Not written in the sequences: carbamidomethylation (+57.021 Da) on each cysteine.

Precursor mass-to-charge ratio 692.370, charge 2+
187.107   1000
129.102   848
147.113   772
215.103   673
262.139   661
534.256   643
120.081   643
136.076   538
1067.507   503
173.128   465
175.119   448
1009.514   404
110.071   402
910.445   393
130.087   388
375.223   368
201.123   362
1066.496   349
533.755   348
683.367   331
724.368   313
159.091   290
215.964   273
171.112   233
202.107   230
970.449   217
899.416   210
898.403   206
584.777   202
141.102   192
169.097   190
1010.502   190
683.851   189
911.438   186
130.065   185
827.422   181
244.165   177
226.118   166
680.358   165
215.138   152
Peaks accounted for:
y(1)+ 147.113
y(2)+ 262.139
y(3)+ 375.223
y(6)+ 680.358
y(7)+ 827.422
b(2)+ 201.123
b(9)+ 1009.514
y(1)-H2O+ 129.102
y(1)-NH3+ 130.087
a(2)+ 173.128
p-H2O++ 683.367
p-NH3++ 683.851
imm. F 120.081
Top hit: SLNNKFASFIDK (confidence 99%)
Modifications: none | Calculated mass: 1382.7194 Da | Matched intensity: 39% | Backbone bonds with an ion: 6 of 11 | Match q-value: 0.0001 | Source protein: Keratin, type II cytoskeletal 8 (Krt8, P11679) | Residues: 103-114 | Observed mass: 1382.725 Da

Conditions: Sample: Mus musculus. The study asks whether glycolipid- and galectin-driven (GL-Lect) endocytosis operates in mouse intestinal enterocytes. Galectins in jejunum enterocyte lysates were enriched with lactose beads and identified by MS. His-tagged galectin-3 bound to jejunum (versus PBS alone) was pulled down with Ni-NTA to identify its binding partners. Conditions of this sample: strain: C57BL/6; material: jejunum enterocytes. Digested with trypsin. Which fragmentation method? HCD.